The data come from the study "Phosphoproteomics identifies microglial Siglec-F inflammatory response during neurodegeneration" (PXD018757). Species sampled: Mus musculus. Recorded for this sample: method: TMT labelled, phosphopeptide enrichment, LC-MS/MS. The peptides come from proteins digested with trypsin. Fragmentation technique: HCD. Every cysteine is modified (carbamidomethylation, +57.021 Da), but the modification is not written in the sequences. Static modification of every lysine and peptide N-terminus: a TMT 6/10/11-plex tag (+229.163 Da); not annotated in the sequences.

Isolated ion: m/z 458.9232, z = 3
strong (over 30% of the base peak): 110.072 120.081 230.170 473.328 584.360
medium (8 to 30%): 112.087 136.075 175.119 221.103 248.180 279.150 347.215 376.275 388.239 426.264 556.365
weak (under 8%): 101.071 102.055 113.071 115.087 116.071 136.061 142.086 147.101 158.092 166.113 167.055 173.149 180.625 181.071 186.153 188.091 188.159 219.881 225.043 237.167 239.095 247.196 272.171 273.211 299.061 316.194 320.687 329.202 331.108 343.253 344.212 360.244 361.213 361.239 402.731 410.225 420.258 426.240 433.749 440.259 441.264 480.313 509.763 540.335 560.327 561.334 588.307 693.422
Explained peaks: 110.072 -> imm. H, 230.170 -> cleaved tag, 237.167 -> y2^2, 347.215 -> y4-H3PO4^2, 360.244 -> a2, 361.213 -> b5^2, 376.275 -> y1, 388.239 -> b2, 402.731 -> b6-H3PO4^2, 426.264 -> parent-H3PO4^3, 473.328 -> y2, 556.365 -> y3-H3PO4, 584.360 -> b4, 693.422 -> y4-H3PO4
Peptide call: GTPVHT(ph)PK
Assignment confidence: 99%
Next best: nothing close
Modifications: phosphorylation on T6 | Elemental formula: C53[13C]8H102N13[15N]2O18P | Precursor mass error: +0.3 ppm | Explained intensity: 56% | Bonds covered: 5 of 7 | Protein's organism: Mus musculus | Measured neutral mass: 1373.748 Da